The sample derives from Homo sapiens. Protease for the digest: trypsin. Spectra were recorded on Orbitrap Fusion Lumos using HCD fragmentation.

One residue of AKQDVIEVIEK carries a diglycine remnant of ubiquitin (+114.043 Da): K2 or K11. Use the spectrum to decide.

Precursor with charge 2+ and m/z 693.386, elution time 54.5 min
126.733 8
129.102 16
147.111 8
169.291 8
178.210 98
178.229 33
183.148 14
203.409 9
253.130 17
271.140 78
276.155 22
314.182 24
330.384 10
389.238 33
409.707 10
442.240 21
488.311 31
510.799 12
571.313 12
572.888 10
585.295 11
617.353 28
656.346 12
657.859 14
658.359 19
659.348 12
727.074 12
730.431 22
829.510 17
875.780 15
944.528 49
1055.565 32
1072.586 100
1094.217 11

Site: K2. Peptide: AK(gg)QDVIEVIEK. y3 at 389.238, y8 at 944.528 and y9 at 1072.586 can be matched with the modification on K2, but not with it on K11.

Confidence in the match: 99%
Annotation:
147.111: y1
276.155: y2
389.238: y3
488.311: y4
617.353: y5
730.431: y6
829.510: y7
944.528: y8
1072.586: y9
657.859: y10^2
314.182: b2
442.240: b3
129.102: y1-H2O
1055.565: y9-NH3
585.295: int(K(gg)QDV)
658.359: y10^2 M+1